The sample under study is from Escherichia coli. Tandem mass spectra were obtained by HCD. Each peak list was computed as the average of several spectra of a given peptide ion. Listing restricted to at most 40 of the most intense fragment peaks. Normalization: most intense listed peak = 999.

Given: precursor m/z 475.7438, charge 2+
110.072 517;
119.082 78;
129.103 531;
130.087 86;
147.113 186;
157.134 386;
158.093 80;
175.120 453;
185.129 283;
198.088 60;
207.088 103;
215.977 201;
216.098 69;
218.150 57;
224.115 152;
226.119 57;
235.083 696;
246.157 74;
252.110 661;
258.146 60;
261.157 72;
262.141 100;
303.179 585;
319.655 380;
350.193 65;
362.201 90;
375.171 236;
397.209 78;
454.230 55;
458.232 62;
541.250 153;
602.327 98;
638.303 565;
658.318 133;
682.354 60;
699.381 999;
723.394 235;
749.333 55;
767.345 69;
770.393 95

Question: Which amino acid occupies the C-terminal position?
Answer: R, that is, arginine.

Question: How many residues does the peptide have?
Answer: 8 residues.

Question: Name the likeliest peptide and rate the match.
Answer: NHPAIDQR
P(correct): 99%

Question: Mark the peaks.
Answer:
  110.072 immonium H
  157.134 int. AI-CO
  158.093 y1-NH3
  175.120 y1
  185.129 int. AI
  224.115 a2
  235.083 b2-NH3
  252.110 b2
  303.179 y2
  350.193 y6(2+)
  397.209 int. PAID
  602.327 y5
  682.354 y6-NH3
  699.381 y6

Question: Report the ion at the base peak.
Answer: m/z 699.381 corresponds to y6, i.e. the last 6 residues (PAIDQR), charge 1+.

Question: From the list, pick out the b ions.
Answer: b2.

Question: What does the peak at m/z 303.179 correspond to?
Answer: Peak at m/z 303.179, assigned y2: the last 2 residues (QR), charge 1+.

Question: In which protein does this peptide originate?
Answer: Low conductance mechanosensitive channel YnaI (ynaI, P0AEB5), residues 264 to 271.